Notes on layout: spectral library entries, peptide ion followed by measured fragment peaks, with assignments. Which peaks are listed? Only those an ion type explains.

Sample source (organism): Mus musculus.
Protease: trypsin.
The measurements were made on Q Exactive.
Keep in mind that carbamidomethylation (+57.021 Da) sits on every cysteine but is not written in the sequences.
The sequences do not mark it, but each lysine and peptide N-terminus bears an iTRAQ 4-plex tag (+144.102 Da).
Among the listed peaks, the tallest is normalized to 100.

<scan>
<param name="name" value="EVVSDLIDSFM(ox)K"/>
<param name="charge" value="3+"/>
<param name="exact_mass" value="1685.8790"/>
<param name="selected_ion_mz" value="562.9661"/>
<mz_array>102.055 104.053 120.081 145.108 246.157 274.152 291.215 293.163 345.224 373.220 374.252 438.250 444.298 472.289 521.321 559.320 585.319 608.352 656.337 672.350 674.348 707.371 723.378 759.439 787.370 787.432 836.466</mz_array>
<intensity_array>9.2 4.8 41.2 18.4 3.7 11.3 62.6 5.1 3.6 19.4 21.7 20.1 3.3 22.4 8.7 5.2 7.0 17.5 8.3 10.8 100.0 4.4 26.0 4.8 11.4 21.9 3.5</intensity_array>
<label>"E immonium" "M immonium" "F immonium" "tag ion" "a(1)" "b(1)" "y(1)" "y(3)^2" "a(2)" "b(2)" "y(2)-64" "y(2)" "a(3)" "b(3)" "y(3)-64" "b(4)" "y(3)" "y(4)-64" "b(5)-18" "y(4)" "b(5)" "y(11)^2" "y(5)-64" "a(6)" "y(5)" "b(6)" "y(6)-64"</label>
</scan>
Confidence in the match: almost certain, 99%

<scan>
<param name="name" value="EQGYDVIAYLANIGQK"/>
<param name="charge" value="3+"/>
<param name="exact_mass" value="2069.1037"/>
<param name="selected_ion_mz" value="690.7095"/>
<mz_array>102.055 136.076 145.108 157.133 185.128 186.087 200.139 207.112 228.134 235.107 249.159 277.154 291.215 299.171 348.192 401.264 402.210 402.247 419.273 459.232 459.269 476.295 589.380 594.300 622.295 686.397 703.423 737.323 757.433 774.459 808.400 836.391 870.515 887.546 921.481 949.476 1003.479 1020.513 1050.610 1155.585 1183.573</mz_array>
<intensity_array>3.0 89.0 7.7 2.3 6.1 4.1 6.5 5.0 3.7 5.6 6.4 4.1 41.8 5.6 4.1 2.6 5.0 8.8 7.7 4.6 6.6 75.6 15.9 4.4 9.6 4.4 28.7 88.1 8.8 28.2 6.2 100.0 2.9 8.9 2.0 31.0 1.9 52.4 5.0 2.1 8.0</intensity_array>
<label>"E immonium" "Y immonium" "tag ion" "int IA-28" "int IA" "int QG" "int NI-28" "int AY-28" "int NI" "int AY" "int YL-28" "int YL" "y(1)" "int LAN" "int IAY" "y(2)-18" "b(2)" "y(2)-17" "y(2)" "b(3)" "y(3)-17" "y(3)" "y(4)" "a(4)" "b(4)" "y(5)-17" "y(5)" "b(5)" "y(6)-17" "y(6)" "a(6)" "b(6)" "y(7)-17" "y(7)" "a(7)" "b(7)" "b(8)-17" "b(8)" "y(8)" "a(9)" "b(9)"</label>
</scan>
Confidence in the match: almost certain, 99%